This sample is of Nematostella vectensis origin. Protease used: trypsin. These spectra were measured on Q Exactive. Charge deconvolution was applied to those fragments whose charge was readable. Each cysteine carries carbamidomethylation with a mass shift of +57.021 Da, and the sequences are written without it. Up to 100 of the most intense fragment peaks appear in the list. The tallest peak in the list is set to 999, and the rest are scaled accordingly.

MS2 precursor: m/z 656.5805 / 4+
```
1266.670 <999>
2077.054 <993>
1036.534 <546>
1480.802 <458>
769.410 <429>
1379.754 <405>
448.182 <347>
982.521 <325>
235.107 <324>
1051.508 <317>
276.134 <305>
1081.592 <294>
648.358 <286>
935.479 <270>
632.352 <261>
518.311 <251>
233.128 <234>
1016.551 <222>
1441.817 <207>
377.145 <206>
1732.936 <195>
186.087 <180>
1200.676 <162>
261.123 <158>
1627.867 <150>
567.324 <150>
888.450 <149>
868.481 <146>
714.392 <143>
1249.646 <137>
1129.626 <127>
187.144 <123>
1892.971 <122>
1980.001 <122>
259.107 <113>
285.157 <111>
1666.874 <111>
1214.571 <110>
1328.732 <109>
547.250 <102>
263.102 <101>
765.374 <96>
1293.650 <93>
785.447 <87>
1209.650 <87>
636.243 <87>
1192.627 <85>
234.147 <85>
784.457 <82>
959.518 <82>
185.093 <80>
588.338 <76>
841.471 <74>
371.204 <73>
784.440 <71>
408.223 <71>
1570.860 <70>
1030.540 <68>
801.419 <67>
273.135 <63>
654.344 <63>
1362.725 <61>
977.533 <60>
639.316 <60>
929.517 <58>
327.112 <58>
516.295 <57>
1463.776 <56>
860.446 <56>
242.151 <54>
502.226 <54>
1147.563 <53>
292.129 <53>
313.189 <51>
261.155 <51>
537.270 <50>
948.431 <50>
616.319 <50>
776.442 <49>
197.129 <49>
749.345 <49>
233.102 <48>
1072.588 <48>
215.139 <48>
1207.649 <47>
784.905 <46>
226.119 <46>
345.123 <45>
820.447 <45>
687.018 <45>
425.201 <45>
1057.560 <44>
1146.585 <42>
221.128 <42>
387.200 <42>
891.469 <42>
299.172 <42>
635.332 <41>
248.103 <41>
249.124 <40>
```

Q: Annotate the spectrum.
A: 234.15 (y2 +SK), 371.20 (y3 +H), 567.32 (y5 +PV), 714.39 (y6 +F), 929.52 (y8 +SK), 1016.55 (y9 +S), 1129.63 (y10 +I), 1200.68 (y11 +A), 1328.73 (y12 +Q), 1441.82 (y13 +L), 785.45 (y14++ +Q), 1732.94 (y15 +Y), 1892.97 (y16 +C), 1980.00 (y17 +S), 2077.05 (y18 +P), 263.10 (b2 +DF), 377.15 (b3 +N), 448.18 (b4 +A), 547.25 (b5 +V), 776.44 (y14-H2O++), 235.11 (a2), 285.16 (internal NAV), 313.19 (internal LQA), 327.11 (internal PSC-H2O), 345.12 (internal PSC), 636.24 (internal PSCYQ)

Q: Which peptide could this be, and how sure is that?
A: DFNAVPSCYQLQAISSKFPVHSK (very strong, 99%)